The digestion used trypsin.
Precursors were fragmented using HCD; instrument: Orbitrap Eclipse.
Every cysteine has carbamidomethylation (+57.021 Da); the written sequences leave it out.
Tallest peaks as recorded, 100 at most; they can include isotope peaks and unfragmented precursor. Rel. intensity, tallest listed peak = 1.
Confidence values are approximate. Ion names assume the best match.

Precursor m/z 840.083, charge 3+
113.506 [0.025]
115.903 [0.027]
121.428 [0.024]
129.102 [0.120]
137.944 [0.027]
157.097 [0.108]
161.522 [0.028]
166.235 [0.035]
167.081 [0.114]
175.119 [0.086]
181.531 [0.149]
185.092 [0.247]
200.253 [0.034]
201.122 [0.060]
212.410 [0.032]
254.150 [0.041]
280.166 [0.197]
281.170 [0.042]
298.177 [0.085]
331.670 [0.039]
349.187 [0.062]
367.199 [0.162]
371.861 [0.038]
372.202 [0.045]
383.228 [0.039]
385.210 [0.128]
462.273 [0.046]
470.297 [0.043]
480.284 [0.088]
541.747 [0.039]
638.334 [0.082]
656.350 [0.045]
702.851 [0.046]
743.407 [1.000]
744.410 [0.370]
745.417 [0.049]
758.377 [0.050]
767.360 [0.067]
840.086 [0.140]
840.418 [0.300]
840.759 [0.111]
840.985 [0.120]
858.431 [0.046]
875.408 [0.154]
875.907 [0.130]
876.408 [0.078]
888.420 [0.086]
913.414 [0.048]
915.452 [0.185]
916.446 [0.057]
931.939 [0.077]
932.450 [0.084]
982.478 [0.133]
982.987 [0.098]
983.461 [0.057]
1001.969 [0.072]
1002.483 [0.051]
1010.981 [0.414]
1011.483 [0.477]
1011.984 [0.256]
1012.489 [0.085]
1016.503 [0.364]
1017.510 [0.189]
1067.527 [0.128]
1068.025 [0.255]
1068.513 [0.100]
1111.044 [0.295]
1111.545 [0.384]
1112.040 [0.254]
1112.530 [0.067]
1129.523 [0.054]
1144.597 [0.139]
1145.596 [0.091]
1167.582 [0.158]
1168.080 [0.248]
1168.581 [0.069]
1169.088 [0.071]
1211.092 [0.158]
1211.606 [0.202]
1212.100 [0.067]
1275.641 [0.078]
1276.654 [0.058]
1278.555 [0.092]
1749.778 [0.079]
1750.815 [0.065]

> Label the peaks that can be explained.
a2 = 157.097, b2-H2O = 167.081, y1 = 175.119, b2 = 185.092, internal SL = 201.122, b3-H2O = 280.166, b3-H2O isotope = 281.170, b3 = 298.177, b4-H2O = 367.199, y6++ = 372.202, b4 = 385.210, b5-H2O = 480.284, y11++ = 638.334, b7 = 656.350, y12++ = 702.851, y6 = 743.407, y6 isotope = 744.410, y6 2nd isotope = 745.417, y13++ = 767.360, prec+++ = 840.086, prec+++ isotope = 840.418, prec+++ 2nd isotope = 840.759, y7 = 858.431, y15++ = 875.408, y15++ isotope = 875.907, y15++ 2nd isotope = 876.408, b17++ = 888.420, y8 = 915.452, y16++ = 931.939, y17++ = 982.478, y17++ isotope = 982.987, y18-H2O++ = 1001.969, y18-NH3++ = 1002.483, y18++ = 1010.981, y18++ isotope = 1011.483, y18++ 2nd isotope = 1011.984, y18++ 3rd isotope = 1012.489, y9 = 1016.503, y9 isotope = 1017.510, y19++ = 1067.527, y19++ isotope = 1068.025, y20++ = 1111.044, y20++ isotope = 1111.545, y20++ 2nd isotope = 1112.040, y10 = 1144.597, y10 isotope = 1145.596, y21++ = 1167.582, y21++ isotope = 1168.080, y21++ 2nd isotope = 1168.581, y21++ 3rd isotope = 1169.088, y22++ = 1211.092, y11 = 1275.641, y11 isotope = 1276.654, y15 = 1749.778

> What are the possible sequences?
PSLSLGTITDEEMKTGDPQETLR (prob. 99%)

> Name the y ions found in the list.
y1, y6, y7, y8, y9, y10, y11, y12, y13, y15, y16, y17, y18, y19, y20, y21 and y22.

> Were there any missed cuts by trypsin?
It contains 1, located after K14.

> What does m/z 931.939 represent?
It is y16++ at m/z 931.939: the last 16 residues (ITDEEMKTGDPQETLR), charge 2+.

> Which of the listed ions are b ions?
b2, b3, b4, b7 and b17.